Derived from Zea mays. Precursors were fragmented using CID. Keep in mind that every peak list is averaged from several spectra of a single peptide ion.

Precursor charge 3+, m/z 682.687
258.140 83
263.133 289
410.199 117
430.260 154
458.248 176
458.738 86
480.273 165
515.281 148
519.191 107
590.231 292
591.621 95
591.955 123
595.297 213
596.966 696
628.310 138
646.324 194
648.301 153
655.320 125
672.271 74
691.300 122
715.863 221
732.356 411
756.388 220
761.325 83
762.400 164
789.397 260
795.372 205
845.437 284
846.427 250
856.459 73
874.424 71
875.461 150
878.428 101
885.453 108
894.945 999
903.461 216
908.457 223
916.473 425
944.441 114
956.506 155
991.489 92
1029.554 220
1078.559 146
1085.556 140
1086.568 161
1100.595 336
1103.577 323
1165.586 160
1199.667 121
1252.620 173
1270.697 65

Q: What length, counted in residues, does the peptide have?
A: It contains 19 residues.

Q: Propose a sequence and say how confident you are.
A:
* SGIPNFC(cam)AVALALHDLGYK, high, 99%

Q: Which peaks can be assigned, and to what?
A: y4 at 480.27 | y5 at 595.30 | y6 at 732.36 | y7 at 845.44 | y8 at 916.47 | y8++ at 458.74 | y9 at 1029.55 | y9++ at 515.28 | y10 at 1100.60 | y11 at 1199.67 | y12 at 1270.70 | y13++ at 715.86 | y14++ at 789.40 | y15++ at 846.43 | y16++ at 894.95 | y16+++ at 596.97 | b3 at 258.14 | int. PNFC(cam) at 519.19 | int. PNFC(cam)A at 590.23